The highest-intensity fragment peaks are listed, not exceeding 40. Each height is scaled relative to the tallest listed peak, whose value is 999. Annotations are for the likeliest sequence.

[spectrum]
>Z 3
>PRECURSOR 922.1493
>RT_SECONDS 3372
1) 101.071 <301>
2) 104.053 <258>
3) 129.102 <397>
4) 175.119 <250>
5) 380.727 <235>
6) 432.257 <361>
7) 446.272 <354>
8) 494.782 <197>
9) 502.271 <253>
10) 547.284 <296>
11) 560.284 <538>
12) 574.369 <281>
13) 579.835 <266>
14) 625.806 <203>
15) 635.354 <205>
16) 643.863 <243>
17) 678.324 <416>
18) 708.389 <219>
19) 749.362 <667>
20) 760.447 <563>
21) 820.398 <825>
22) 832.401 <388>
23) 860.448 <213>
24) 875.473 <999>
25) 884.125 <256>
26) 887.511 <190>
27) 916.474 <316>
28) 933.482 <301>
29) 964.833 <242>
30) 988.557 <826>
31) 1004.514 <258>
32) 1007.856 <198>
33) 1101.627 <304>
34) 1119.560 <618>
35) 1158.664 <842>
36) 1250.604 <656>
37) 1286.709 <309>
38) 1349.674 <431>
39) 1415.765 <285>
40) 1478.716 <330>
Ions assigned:
875.473 y7
1158.664 y10
988.557 y8
1250.604 b12
1119.560 b11
760.447 y6
560.284 b11²⁺
1349.674 b13
832.401 b16²⁺
446.272 y4
1478.716 b14
916.474 parent-NH3³⁺
101.071 immonium Q
547.284 b6
1415.765 y12
574.369 y5
579.835 y10²⁺
104.053 immonium M
175.119 y1
643.863 y11²⁺
380.727 y6²⁺
708.389 y12²⁺
635.354 y11-NH3²⁺
625.806 b12²⁺
494.782 y8²⁺
887.511 b9
Call: TGVAAFRIACEMVEQGLIDWKTAVR - confident, 99%
Modifications: none; Precursor mass error: +2.2 ppm; Explained intensity: 67%; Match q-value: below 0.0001; Source protein: Pyruvate, phosphate dikinase (Amuc_1974, B2UNS1); Residues: 366-390; Species: Akkermansia muciniphila; Order not fixed by the main ion series: T1-F6, R7-A9, C10-E11, T22-V24

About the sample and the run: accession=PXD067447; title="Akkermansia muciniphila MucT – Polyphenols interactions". Biological source: Akkermansia muciniphila ATCC BAA-835. Experimental condition: strain: MucT (ATCC BAA-835); material: cells; medium: basal medium; treatment: vehicle control; time: 21 h. Protein cleavage by trypsin. Tandem mass spectra were obtained on Orbitrap Exploris 480 by means of HCD fragmentation.